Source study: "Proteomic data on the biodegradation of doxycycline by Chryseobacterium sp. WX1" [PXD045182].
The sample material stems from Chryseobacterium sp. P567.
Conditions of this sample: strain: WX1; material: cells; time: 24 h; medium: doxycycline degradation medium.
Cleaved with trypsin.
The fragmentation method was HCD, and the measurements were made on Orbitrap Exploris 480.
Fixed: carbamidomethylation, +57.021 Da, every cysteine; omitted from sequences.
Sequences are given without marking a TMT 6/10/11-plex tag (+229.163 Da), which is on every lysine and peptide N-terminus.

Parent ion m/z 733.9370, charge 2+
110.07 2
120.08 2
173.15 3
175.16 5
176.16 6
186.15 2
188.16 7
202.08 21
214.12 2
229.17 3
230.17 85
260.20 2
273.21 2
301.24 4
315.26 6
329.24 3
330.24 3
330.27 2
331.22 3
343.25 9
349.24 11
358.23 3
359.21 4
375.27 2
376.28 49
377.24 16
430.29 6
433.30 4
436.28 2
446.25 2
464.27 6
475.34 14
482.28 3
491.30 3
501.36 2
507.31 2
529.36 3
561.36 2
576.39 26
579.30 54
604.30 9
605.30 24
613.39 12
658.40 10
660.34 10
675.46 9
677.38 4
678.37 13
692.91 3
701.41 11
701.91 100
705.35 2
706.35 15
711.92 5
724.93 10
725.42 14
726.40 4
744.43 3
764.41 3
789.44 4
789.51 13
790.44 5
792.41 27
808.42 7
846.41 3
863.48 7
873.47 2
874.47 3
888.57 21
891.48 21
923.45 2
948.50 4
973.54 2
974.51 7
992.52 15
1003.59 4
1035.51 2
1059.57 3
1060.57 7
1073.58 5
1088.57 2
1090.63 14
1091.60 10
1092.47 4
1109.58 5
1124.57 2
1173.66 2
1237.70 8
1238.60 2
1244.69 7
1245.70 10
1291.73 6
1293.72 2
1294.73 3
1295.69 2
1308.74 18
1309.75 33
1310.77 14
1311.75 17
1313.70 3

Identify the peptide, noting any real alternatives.
1. FSDVNVTVK | 0.99

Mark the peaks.
376.28 is y1, 475.34 is y2, 576.39 is y3, 675.46 is y4, 888.57 is y6, 1003.59 is y7, 1090.63 is y8, 377.24 is b1, 464.27 is b2, 579.30 is b3, 678.37 is b4, 792.41 is b5, 891.48 is b6, 992.52 is b7, 1091.60 is b8, 873.47 is b6-H2O, 974.51 is b7-H2O, 1073.58 is b8-H2O, 349.24 is a1, 436.28 is a2, 764.41 is a5, 863.48 is a6, 724.93 is precursor-H2O 2+, 725.42 is precursor-NH3 2+, 120.08 is immonium F, 230.17 is tag ion

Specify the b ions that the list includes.
b1, b2, b3, b4, b5, b6, b7 and b8.

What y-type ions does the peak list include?
y1, y2, y3, y4, y6, y7 and y8.

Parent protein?
DUF4153 domain-containing protein (EU348_21595, A0A411DTJ6, Chryseobacterium indologenes), residues 453 to 461.